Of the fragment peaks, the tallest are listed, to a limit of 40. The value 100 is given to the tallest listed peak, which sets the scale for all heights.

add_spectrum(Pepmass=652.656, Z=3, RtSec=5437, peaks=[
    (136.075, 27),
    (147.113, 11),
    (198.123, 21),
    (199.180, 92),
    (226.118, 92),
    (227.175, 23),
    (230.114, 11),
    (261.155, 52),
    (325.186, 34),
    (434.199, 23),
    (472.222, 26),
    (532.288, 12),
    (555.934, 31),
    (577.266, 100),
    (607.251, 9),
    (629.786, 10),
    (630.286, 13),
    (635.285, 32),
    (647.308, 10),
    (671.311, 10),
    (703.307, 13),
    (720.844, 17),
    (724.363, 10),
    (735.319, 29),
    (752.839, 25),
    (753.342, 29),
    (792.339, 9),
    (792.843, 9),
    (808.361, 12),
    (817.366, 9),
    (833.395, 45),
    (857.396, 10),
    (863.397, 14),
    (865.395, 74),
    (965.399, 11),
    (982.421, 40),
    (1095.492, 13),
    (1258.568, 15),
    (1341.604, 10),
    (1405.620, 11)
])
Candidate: LLPQVM[Oxidation]YLDGYDRDNK
Reliability: 99%
Close rivals: none found
PTMs: oxidation on M6 | Chemical formula: C86H134N22O28S | Calculated mass: 1954.9459 Da | Matched intensity: 84% | Bonds covered: 10 of 15 | Species: Mus musculus
Fragment assignments:
  577.266 y14^3
  199.180 a2
  226.118 internal-PQ
  865.395 y14^2
  261.155 y2
  833.395 y14-CH4SO^2
  982.421 y8
  325.186 internal-PQV
  635.285 internal-PQVM[Oxidation]Y
  753.342 y12^2+i
  136.075 imm. Y
  472.222 internal-PQVM[Oxidation]
  752.839 y12^2
  434.199 y7^2
  227.175 b2
  198.123 internal-PQ-CO
  720.844 y12-CH4SO^2
  1258.568 y10
  703.307 y11^2
  630.286 y5-NH3
  532.288 y4
  808.361 y13-NH3^2
  965.399 y8-NH3
  147.113 y1
  629.786 y10^2
  647.308 y5
  671.311 y11-CH4SO^2
  1341.604 y11-CH4SO

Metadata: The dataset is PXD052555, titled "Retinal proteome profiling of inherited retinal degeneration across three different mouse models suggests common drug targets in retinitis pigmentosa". This sample is of Mus musculus origin. The sample: material: retina; genotype: Pde6b rd10 homozygous; health: retinitis pigmentosa model; time: postnatal day 38; setting: dark rearing to postnatal day 28, then cyclic light rearing for 9 days; sex: male. Proteolytic enzyme: trypsin. These are HCD spectra acquired on Q Exactive.